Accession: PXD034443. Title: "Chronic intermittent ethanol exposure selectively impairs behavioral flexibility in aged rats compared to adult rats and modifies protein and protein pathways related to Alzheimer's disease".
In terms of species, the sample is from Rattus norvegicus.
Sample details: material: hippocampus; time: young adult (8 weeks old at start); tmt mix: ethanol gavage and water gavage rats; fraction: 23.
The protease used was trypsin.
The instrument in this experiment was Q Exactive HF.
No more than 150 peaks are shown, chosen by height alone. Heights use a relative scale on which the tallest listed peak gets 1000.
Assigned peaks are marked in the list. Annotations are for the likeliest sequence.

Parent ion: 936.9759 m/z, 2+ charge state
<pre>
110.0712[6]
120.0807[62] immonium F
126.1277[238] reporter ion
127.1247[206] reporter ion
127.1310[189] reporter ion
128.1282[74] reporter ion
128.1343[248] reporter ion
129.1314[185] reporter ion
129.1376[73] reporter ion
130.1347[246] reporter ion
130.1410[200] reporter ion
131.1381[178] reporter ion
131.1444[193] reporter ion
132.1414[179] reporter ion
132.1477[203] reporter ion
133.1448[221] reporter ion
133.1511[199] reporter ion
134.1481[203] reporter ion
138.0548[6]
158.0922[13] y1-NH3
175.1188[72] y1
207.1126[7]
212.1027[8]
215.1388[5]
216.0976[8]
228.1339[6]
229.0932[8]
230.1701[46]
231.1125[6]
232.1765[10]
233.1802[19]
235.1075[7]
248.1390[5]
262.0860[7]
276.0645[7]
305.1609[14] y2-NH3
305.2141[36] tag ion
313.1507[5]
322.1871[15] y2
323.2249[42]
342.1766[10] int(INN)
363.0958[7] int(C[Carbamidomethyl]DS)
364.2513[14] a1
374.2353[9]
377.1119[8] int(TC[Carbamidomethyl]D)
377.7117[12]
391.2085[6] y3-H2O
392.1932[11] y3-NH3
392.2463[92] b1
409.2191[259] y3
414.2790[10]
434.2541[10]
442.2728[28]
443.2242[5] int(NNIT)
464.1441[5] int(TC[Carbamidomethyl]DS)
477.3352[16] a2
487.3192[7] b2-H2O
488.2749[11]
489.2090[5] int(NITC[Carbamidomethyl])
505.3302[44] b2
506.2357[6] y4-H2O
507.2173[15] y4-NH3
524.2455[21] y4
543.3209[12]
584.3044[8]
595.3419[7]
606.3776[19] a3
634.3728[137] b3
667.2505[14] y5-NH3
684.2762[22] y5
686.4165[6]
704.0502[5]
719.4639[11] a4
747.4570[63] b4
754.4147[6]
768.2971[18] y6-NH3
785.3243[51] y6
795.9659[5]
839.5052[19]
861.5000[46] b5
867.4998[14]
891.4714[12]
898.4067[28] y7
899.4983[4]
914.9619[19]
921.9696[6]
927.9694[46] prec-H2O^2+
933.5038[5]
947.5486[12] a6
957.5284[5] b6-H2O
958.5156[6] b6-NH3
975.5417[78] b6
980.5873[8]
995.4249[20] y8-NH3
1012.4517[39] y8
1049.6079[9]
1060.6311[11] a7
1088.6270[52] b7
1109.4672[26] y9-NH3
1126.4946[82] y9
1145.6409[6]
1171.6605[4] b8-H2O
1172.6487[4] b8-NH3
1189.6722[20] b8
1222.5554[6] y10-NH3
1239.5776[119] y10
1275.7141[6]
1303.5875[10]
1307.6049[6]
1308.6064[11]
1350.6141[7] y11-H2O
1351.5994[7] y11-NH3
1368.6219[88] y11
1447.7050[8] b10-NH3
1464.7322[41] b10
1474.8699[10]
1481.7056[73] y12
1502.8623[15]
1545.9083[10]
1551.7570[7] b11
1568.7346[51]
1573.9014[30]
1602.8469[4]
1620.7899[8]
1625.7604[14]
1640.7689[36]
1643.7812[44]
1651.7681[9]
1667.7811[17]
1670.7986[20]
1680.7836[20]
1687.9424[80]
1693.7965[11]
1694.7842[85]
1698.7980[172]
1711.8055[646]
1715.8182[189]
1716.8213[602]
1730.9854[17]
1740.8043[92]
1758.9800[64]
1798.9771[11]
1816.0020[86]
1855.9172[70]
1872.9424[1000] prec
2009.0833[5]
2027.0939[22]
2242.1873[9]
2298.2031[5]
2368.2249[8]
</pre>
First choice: [TMTpro]-SIEINNITC[Carbamidomethyl]DSFR 0.99
Elemental formula: C73[13C]7H130N20[15N]2O27S | Calculated mass: 1871.9372 Da | Explained intensity: 67% | Bond coverage: 12 of 12 | Measured neutral mass: 1871.937 Da | Termini: one end was not made by the enzyme | Stretches of unproven order: none